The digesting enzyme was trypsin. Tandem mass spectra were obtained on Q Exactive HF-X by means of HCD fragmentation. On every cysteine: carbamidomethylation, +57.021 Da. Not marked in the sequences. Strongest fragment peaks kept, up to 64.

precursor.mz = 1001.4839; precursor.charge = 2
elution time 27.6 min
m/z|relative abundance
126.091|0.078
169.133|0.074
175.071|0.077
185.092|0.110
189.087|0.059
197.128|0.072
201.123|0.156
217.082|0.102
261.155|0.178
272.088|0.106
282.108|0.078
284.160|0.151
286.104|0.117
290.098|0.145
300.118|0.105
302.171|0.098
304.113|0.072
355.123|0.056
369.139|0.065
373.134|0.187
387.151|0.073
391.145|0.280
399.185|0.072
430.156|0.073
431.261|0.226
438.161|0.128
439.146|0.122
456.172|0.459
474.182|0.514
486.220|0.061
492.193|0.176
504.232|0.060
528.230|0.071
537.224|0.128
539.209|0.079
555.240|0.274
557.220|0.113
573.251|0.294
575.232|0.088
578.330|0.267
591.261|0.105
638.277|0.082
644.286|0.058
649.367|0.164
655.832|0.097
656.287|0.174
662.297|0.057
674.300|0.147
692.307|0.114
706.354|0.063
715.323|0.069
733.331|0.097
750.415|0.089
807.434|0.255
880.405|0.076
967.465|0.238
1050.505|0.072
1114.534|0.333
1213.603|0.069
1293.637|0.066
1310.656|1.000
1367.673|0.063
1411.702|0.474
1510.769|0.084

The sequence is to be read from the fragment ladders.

Precursor: m/z 1001.4839; charge: 2+; neutral mass: 2000.953 Da.

y series, C-terminal residue first, counted from water plus a proton (19.018):
y2 261.155: +242.137 = tentatively E + L/I, or K + N, order unknown
y(n) 431.261: +170.106 = tentatively A + V, or G + L/I, order unknown
y(n) 578.330: +147.069 = F
y(n) 649.367: +71.037 = A
y(n) 750.415: +101.048 = T
y(n) 807.434: +57.019 = G
y(n) 967.465: +160.031 = C(+57.02)
y(n) 1114.534: +147.069 = F
y(n) 1213.603: +99.069 = V
y(n) 1310.656: +97.053 = P
y(n) 1411.702: +101.046 = T
y(n) 1510.769: +99.067 = V
Delta mass, final y ion to intact peptide (MH+): 491.19 = residues not identified by this step

Reading from the N-terminal end, the b series starts at a proton (1.007):
b2 175.071: +174.064 = a gap consistent with S + S
b3 290.098: +115.027 = D
b4 391.145: +101.047 = T
b5 492.193: +101.048 = T
b6 591.261: +99.068 = V
b7 692.307: +101.046 = T

Combined: (174.064 Da)DTTVTPVFCGTAF(170.106 Da)(242.137 Da). These steps give only the mass of each gap.

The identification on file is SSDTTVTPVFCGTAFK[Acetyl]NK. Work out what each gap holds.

The gap of 174.064 is SS, calculated 174.064.
The gap of 170.106 is K[Acetyl], calculated 170.106.
The gap of 242.137 is NK, calculated 242.138.
Calculated mass 2000.951 Da; observed 2000.953 Da.

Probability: 0.99
Annotated peaks:
| m/z | ion |
|---|---|
| 126.091 | immonium K(ac)-NH3 |
| 169.133 | int. PV-CO |
| 175.071 | b2+ |
| 189.087 | int. DT-CO |
| 197.128 | int. PV |
| 201.123 | int. TV |
| 217.082 | int. DT |
| 261.155 | y2+ |
| 272.088 | b3-H2O+ |
| 284.160 | int. TTV-H2O |
| 286.104 | int. SDT-H2O |
| 290.098 | b3+ |
| 302.171 | int. TTV |
| 304.113 | int. SDT |
| 373.134 | b4-H2O+ |
| 391.145 | b4+ |
| 431.261 | y3+ |
| 474.182 | b5-H2O+ |
| 492.193 | b5+ |
| 573.251 | b6-H2O+ |
| 578.330 | y4+ |
| 591.261 | b6+ |
| 649.367 | y5+ |
| 655.832 | y11++ |
| 662.297 | int. PVFCGT |
| 674.300 | b7-H2O+ |
| 692.307 | b7+ |
| 706.354 | y12++ |
| 750.415 | y6+ |
| 807.434 | y7+ |
| 967.465 | y8+ |
| 1114.534 | y9+ |
| 1213.603 | y10+ |
| 1293.637 | y11-NH3+ |
| 1310.656 | y11+ |
| 1411.702 | y12+ |
| 1510.769 | y13+ |